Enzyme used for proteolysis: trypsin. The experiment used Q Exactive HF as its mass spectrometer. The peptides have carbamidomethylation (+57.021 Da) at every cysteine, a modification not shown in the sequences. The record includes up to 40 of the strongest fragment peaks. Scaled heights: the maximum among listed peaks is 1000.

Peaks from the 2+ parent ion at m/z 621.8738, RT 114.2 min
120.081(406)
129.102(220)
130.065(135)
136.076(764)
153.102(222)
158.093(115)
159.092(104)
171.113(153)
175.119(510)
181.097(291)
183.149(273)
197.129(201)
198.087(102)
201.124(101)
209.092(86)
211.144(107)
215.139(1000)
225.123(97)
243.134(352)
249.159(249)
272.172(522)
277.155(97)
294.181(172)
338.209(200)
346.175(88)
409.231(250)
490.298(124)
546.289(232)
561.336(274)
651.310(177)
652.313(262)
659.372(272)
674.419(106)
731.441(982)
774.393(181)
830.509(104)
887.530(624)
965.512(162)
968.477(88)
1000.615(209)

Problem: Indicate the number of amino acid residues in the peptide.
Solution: Residue count: 12.

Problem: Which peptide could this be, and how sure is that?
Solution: ELLGVGIATITR (prob. 0.99)

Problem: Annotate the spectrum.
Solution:
m/z 158.093: y1-NH3
m/z 171.113: internal LG
m/z 175.119: y1
m/z 215.139: a2
m/z 225.123: b2-H2O
m/z 243.134: b2
m/z 338.209: b3-H2O
m/z 490.298: y4
m/z 561.336: y5
m/z 674.419: y6
m/z 731.441: y7
m/z 830.509: y8
m/z 887.530: y9
m/z 1000.615: y10

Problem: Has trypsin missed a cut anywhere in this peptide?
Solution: None present.

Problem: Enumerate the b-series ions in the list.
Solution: b2.

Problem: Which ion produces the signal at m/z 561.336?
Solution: The signal at m/z 561.336 corresponds to y5, namely the last 5 residues (ATITR), charge 1+.